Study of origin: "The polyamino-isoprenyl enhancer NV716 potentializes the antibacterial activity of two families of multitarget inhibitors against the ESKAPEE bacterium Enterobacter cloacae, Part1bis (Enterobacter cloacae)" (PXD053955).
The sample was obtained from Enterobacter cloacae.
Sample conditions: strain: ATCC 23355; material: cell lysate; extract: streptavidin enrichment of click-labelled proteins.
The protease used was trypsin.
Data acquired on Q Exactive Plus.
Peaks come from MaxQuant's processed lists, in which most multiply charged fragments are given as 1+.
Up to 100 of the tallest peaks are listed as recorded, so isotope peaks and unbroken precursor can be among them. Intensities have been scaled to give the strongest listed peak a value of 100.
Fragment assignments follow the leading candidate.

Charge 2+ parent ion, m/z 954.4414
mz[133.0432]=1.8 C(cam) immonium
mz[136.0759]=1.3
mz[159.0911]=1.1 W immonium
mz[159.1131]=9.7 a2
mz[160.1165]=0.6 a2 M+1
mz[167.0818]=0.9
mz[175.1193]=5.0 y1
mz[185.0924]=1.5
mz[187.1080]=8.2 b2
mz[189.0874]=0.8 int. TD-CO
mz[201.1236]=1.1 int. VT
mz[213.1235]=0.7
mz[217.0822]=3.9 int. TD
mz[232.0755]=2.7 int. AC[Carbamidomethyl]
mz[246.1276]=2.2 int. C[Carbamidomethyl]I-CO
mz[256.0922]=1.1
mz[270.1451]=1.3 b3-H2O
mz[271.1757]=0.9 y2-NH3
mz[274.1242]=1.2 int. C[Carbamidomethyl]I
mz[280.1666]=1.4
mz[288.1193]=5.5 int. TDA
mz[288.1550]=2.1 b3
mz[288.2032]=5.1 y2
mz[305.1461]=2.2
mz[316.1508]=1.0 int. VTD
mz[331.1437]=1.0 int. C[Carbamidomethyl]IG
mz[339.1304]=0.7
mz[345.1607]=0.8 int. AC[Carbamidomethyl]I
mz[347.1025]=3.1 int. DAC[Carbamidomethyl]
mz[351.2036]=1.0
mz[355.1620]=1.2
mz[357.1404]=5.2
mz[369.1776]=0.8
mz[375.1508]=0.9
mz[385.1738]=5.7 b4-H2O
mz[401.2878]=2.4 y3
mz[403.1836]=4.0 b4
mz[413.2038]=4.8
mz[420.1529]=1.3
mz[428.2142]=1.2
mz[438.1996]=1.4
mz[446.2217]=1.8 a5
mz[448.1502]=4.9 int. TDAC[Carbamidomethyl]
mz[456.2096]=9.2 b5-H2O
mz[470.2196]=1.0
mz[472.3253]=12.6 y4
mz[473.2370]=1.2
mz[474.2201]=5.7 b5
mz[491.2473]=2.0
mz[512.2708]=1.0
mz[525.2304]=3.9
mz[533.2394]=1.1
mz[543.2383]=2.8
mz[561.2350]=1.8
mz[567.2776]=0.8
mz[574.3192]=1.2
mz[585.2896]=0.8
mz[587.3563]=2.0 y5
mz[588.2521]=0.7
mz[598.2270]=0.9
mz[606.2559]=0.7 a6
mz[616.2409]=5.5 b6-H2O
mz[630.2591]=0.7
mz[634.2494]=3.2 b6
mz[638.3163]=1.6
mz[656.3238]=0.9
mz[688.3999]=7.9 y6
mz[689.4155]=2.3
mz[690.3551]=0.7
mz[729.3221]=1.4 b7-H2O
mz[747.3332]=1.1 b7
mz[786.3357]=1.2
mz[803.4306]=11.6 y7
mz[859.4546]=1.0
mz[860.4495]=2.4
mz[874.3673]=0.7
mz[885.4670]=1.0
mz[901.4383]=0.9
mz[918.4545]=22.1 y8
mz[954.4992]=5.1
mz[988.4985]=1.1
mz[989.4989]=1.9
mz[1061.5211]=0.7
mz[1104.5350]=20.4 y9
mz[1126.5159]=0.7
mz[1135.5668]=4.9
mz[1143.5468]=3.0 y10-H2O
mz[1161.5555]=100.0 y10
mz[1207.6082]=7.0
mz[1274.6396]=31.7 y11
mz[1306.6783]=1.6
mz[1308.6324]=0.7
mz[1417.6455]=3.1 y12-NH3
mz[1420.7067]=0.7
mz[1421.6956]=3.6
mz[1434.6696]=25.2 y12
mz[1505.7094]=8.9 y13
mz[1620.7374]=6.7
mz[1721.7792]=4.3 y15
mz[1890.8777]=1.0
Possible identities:
1. SVTDAC[Carbamidomethyl]IGWDDTDAILR	99%
Monoisotopic mass: 1906.8731 Da; Intensity explained: 79%; Cleavages seen: 15 of 16; Order not fixed by the main ion series: S1-V2